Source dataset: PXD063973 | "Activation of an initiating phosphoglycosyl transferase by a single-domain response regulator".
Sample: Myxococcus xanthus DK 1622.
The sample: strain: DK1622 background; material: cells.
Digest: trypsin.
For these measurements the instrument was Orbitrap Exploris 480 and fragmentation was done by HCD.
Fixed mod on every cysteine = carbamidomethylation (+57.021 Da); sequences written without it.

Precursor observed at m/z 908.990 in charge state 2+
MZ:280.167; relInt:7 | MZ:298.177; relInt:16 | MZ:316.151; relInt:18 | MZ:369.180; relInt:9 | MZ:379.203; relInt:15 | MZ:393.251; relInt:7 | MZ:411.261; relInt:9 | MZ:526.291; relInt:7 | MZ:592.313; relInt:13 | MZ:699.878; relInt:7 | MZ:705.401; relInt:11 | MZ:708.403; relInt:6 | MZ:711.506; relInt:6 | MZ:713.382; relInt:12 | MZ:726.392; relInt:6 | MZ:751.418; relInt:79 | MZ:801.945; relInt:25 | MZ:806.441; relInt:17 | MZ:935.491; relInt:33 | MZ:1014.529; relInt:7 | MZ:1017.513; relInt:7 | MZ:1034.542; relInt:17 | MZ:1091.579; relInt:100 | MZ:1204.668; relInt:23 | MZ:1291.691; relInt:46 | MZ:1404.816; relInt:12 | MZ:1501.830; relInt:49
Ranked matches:
* DVTPLSLGVETLGGVMTK [very strong]
Calculated monoisotopic mass: 1815.9652 Da
Bond coverage: 11 of 17
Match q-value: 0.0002
Protein match: Chaperone protein DnaK (dnaK, A0AAE6KSK2)
Location: 386-403
Neutral mass: 1815.965 Da
Specificity: one end was not made by the enzyme
Stretches of unproven order: D1-V2, P4-L5, G13-V15, M16-K18
Matched peaks:
m/z 280.167: internal-VTP-H2O
m/z 298.177: internal-VTP
m/z 316.151: b3
m/z 379.203: y3
m/z 411.261: internal-VTPL
m/z 526.291: b5
m/z 592.313: y6
m/z 705.401: y7
m/z 708.403: b7-H2O
m/z 726.392: b7
m/z 751.418: y15^2
m/z 801.945: y16^2
m/z 806.441: y8
m/z 935.491: y9
m/z 1017.513: y10-NH3
m/z 1034.542: y10
m/z 1091.579: y11
m/z 1204.668: y12
m/z 1291.691: y13
m/z 1501.830: y15